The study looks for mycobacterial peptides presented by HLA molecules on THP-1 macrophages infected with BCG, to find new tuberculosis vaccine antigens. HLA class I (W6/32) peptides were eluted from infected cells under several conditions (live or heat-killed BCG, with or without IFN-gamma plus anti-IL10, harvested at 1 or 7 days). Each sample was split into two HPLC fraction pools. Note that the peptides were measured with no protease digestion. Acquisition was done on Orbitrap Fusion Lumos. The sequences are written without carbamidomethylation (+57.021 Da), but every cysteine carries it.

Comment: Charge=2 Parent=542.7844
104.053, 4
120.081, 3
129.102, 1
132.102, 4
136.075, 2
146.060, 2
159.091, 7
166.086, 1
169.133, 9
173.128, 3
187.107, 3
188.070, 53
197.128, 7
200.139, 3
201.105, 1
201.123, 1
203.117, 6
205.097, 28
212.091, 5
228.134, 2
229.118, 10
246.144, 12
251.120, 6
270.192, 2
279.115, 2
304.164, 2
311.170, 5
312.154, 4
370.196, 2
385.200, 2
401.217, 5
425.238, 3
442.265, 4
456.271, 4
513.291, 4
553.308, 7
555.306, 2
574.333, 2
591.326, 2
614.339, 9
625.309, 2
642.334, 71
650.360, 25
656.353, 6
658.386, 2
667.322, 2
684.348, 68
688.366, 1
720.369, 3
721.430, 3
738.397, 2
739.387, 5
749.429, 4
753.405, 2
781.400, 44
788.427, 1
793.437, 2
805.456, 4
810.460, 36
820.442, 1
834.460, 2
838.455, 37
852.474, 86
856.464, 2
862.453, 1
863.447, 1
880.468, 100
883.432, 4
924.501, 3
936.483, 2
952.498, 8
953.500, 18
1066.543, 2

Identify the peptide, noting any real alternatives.
MPRIGEPVW
Chance of being right: 0.99
Could also be: none found

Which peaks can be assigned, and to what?
205.10 [y1], 304.16 [y2], 401.22 [y3], 856.46 [y7], 385.20 [b3], 555.31 [b5], 684.35 [b6], 781.40 [b7], 880.47 [b8], 838.46 [y7-18], 936.48 [y8-17], 667.32 [b6-17], 862.45 [b8-18], 863.45 [b8-17], 201.11 [a2], 656.35 [a6], 753.41 [a7], 852.47 [a8], 553.31 [int PRIGE], 650.36 [int PRIGEP], 104.05 [M immonium], 159.09 [W immonium]

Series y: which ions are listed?
y1, y2, y3 and y7.

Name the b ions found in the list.
b3, b5, b6, b7 and b8.